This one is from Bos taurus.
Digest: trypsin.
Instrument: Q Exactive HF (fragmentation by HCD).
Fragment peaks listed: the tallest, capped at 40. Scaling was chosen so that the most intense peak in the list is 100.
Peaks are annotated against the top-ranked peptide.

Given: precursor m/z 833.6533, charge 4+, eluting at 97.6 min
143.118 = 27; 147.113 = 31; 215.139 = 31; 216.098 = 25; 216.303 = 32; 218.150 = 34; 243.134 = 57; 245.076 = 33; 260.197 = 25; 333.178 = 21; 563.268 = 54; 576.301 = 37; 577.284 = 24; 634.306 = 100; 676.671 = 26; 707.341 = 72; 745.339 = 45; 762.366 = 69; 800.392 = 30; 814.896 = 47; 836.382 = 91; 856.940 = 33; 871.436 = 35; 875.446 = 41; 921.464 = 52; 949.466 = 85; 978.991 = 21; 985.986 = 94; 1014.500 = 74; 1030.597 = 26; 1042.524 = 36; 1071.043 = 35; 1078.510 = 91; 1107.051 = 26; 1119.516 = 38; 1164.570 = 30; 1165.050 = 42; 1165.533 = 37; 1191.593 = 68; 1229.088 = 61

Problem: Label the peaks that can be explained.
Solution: 147.113 [y1+], 218.150 [y2+], 333.178 [y3+], 563.268 [y5+], 634.306 [y6+], 762.366 [y7+], 875.446 [y8+], 1119.516 [y10+], 836.382 [y21+++], 800.392 [b13++], 856.940 [b14++], 921.464 [b15++], 985.986 [b16++], 1042.524 [b17++], 1107.051 [b18++], 1164.570 [b19++], 1229.088 [b20++], 745.339 [y7-NH3+], 215.139 [int(LE-CO)], 243.134 [int(LE)], 245.076 [int(ED)]

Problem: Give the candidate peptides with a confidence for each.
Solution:
- RALEQQVEEMRTQLEELEDELQATEDAK - near certain
Further peaks fit a co-eluting peptide: IVKPNGEKPDEFESGISQALLELEMNSDLK (4+, m/z 833.43): 260.197 [y2+], 576.301 [y5+], 707.341 [y6+], 949.466 [y8+], 1078.510 [y9+], 1191.593 [y10+]